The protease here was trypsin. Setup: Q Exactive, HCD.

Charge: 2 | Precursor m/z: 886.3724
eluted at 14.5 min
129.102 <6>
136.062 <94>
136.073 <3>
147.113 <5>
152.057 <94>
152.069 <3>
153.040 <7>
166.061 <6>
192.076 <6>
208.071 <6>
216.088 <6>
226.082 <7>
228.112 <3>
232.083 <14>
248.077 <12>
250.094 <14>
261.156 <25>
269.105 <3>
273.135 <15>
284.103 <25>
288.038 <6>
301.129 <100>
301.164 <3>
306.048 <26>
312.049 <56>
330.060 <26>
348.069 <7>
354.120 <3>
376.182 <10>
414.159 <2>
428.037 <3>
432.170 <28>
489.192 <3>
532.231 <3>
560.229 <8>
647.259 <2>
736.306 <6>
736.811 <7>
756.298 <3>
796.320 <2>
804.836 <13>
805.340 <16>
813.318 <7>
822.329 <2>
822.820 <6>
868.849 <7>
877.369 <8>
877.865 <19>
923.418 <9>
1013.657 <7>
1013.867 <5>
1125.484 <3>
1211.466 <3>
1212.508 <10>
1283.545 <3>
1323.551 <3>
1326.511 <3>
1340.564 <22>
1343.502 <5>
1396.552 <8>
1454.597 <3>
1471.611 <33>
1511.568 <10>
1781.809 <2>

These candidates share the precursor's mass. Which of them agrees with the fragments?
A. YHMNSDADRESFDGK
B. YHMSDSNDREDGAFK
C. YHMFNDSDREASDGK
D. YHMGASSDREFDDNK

Answer: D

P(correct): 0.99
Peak assignments: 301.129: b(2), 1471.611: y(13), 432.170: b(3), 261.156: y(2), 1340.564: y(12), 877.865: parent-NH3^2+, 805.340: y(14)^2+ 13C, 273.135: a(2), 804.836: y(14)^2+, 1212.508: y(10), 1511.568: b(13), 376.182: y(3), 923.418: y(7), 877.369: parent-H2O^2+, 560.229: b(5), 1396.552: b(12), 736.811: y(13)^2+ 13C, 813.318: b(14)^2+, 736.306: y(13)^2+, 129.102: y(1)-H2O, 147.113: y(1), 1125.484: y(9), 1283.545: y(11), 1323.551: y(12)-NH3, 756.298: b(13)^2+, 269.105: int. HM, 1454.597: y(13)-NH3, 532.231: a(5), 489.192: b(4), 414.159: b(3)-H2O, 796.320: y(14)-NH3^2+, 647.259: b(6)